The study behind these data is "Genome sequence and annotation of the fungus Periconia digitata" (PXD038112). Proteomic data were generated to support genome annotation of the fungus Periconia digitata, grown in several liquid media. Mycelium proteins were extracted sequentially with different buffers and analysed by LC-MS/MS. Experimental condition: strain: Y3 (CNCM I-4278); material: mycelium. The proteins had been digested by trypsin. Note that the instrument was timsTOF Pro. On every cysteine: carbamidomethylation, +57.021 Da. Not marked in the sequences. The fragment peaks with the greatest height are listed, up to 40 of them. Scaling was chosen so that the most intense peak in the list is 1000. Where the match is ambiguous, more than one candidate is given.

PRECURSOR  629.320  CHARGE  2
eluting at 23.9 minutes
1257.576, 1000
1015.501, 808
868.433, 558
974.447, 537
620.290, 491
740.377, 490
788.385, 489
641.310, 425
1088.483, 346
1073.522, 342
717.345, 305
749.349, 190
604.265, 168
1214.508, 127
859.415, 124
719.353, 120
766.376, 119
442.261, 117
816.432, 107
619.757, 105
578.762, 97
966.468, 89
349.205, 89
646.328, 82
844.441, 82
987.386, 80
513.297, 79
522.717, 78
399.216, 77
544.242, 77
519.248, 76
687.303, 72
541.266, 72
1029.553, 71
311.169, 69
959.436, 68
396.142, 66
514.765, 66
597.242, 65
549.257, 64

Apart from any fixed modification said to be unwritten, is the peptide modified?
No.

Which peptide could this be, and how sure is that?
ALVDAALEDQGR, 99%

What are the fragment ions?
399.216 -> b4+; 604.265 -> y5+; 717.345 -> y6+; 788.385 -> y7+; 859.415 -> y8+; 974.447 -> y9+; 1073.522 -> y10+
Probably co-isolated: SGVFQVYETTK [z=2] - 349.205 -> y3+; 641.310 -> y5+; 740.377 -> y6+; 868.433 -> y7+; 1015.501 -> y8+